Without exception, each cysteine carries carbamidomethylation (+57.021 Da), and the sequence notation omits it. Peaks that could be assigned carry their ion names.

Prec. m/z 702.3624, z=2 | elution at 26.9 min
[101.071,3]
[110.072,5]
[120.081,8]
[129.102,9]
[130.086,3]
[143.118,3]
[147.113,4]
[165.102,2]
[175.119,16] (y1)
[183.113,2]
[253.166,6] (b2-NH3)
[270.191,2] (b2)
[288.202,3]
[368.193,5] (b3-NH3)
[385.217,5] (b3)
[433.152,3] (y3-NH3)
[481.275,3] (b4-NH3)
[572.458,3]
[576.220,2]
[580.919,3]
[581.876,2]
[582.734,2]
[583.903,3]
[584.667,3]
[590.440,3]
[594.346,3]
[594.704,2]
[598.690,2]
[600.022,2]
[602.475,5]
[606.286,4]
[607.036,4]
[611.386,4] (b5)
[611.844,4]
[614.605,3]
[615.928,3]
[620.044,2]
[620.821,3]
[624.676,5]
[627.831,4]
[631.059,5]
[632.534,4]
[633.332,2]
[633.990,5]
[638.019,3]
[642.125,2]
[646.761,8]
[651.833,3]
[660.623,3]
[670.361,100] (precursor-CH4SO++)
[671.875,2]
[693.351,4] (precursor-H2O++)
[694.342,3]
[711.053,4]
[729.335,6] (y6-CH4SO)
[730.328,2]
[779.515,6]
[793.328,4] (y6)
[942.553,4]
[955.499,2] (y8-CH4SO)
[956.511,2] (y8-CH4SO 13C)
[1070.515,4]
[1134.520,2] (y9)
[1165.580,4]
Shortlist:
1. IRDLLPVM[Oxidation]CDR (very likely, 90%)
Mods: oxidation on M8
Molecular formula: C58H102N18O18S2
Share of listed intensity explained: 49%
Backbone bonds with an ion: 4 of 10
Source protein: Ubiquitin carboxyl-terminal hydrolase 7 (USP7, Q93009)
Order taken from the database: I1-R2, P6-D10

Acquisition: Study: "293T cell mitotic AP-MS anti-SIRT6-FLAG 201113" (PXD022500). Sample organism: Homo sapiens. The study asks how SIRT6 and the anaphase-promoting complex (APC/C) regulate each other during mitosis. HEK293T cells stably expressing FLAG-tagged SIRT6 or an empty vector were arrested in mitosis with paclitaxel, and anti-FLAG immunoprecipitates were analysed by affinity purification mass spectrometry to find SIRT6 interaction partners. Conditions of this sample: strain: HEK293T; material: cells; treatment: paclitaxel (mitotic arrest); time: mitosis; medium: DMEM with 10% fetal bovine serum; extract: anti-FLAG immunoprecipitation, in-gel digest. The proteins underwent trypsin digestion. Precursors were fragmented using HCD; instrument: Q Exactive HF.